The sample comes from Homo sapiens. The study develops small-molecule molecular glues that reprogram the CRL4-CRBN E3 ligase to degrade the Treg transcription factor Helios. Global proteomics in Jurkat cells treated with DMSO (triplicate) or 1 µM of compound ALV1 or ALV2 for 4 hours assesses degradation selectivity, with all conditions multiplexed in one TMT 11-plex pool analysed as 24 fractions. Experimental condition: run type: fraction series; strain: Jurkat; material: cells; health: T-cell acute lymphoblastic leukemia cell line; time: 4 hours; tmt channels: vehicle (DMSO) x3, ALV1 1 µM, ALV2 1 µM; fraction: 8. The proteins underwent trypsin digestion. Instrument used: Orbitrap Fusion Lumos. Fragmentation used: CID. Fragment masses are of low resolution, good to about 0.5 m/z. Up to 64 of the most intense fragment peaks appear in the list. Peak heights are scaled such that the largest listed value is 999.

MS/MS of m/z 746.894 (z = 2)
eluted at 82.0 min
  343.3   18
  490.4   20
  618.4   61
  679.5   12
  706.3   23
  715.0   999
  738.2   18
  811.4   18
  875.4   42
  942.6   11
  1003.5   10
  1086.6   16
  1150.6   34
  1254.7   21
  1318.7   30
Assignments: 875.4 -> y7, 1003.5 -> y8 +Q, 1150.6 -> y9 +F, 343.3 -> b1 +[+229.1629]-L, 490.4 -> b2 +F, 618.4 -> b3 +Q, 942.6 -> b6 +PNL, 1318.7 -> b9 +NM[+15.9949]D
Candidates, best first:
#1 [+229.1629]-LFQPNLNM[+15.9949]DR	firm, 99%
Chemical formula: C62[13C]4H106N17[15N]O19S | Calculated monoisotopic mass: 1491.7707 Da | Bond coverage: 5 of 9 | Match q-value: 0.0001 | Source protein: Branched-chain-amino-acid aminotransferase, cytosolic (BCAT1, P54687) | Neutral mass: 1491.773 Da